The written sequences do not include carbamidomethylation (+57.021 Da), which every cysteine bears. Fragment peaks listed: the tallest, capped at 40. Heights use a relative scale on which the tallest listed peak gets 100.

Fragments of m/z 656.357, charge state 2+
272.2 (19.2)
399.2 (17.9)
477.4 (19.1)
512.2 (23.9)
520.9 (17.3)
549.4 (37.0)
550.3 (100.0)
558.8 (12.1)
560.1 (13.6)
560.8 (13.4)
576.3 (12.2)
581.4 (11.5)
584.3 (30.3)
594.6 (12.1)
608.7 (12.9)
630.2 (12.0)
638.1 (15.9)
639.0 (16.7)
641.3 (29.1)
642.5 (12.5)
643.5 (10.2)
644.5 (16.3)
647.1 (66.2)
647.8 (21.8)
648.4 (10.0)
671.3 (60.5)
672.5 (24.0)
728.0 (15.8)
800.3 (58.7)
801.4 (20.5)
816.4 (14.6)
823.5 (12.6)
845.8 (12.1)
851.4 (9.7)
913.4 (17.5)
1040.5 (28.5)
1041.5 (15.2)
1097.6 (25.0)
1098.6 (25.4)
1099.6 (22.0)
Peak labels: 272.2 = y(2) +PR, 584.3 = y(5) +PTN, 671.3 = y(6) +S, 800.3 = y(7) +E, 913.4 = y(8) +L, 550.3 = y(9)^2 +W, 399.2 = b(3) +IVW, 512.2 = b(4) +L, 641.3 = b(5) +E, 1040.5 = b(9), 647.1 = precursor-H2O^2, 642.5 = b(5) isotope, 672.5 = y(6) isotope, 801.4 = y(7) isotope, 1041.5 = b(9) isotope
Peptide: IVWLESPTNPR
Posterior probability: 99%
Chemical formula: C60H94N16O17
Backbone bonds with an ion: 6 of 10
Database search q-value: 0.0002
Protein's organism: Ceratopteris richardii

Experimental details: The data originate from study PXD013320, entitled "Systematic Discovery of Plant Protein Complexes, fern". The sample under study is from Ceratopteris richardii. The protease used was trypsin. Spectra from Orbitrap Fusion. Expect fragment mass errors of up to 0.5 m/z.